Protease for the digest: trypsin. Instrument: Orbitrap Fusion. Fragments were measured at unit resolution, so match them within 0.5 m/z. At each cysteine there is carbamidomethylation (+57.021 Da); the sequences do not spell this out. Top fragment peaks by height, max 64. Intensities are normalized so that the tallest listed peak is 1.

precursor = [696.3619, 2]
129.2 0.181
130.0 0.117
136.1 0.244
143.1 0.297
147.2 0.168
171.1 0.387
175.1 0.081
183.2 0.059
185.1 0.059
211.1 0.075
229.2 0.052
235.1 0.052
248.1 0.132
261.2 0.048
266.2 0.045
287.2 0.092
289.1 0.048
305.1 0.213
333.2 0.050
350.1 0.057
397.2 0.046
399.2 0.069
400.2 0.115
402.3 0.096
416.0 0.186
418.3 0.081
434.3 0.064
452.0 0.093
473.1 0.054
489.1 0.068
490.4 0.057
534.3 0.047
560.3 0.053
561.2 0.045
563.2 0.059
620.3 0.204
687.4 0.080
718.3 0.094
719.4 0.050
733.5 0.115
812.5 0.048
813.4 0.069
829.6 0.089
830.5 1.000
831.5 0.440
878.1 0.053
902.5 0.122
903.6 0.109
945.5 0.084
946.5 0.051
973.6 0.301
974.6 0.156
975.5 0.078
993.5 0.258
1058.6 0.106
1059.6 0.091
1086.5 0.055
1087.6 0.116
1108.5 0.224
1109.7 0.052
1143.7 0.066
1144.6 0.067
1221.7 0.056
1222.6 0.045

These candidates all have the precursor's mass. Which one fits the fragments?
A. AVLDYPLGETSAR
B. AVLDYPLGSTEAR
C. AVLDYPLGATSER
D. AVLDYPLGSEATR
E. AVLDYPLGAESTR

A, AVLDYPLGETSAR. Count of matched b and y ions: 15 for A, 12 for B, 12 for C, 12 for D and 12 for E.

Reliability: 0.99
Explained peaks: 136.1 [immonium Y]; 143.1 [a(2)]; 171.1 [b(2)]; 175.1 [y(1)]; 229.2 [y(2)-NH3]; 266.2 [b(3)-H2O]; 333.2 [y(3)]; 399.2 [b(4)]; 416.0 [y(8) 2+]; 434.3 [y(4)]; 534.3 [a(5)]; 563.2 [y(5)]; 620.3 [y(6)]; 687.4 [p-H2O 2+]; 733.5 [y(7)]; 812.5 [y(8)-H2O]; 813.4 [y(8)-NH3]; 829.6 [b(8)]; 830.5 [y(8)]; 831.5 [y(8) isotope]; 993.5 [y(9)]; 1059.6 [b(10)]; 1108.5 [y(10)]; 1109.7 [y(10) isotope]; 1221.7 [y(11)]; 1222.6 [y(11) isotope]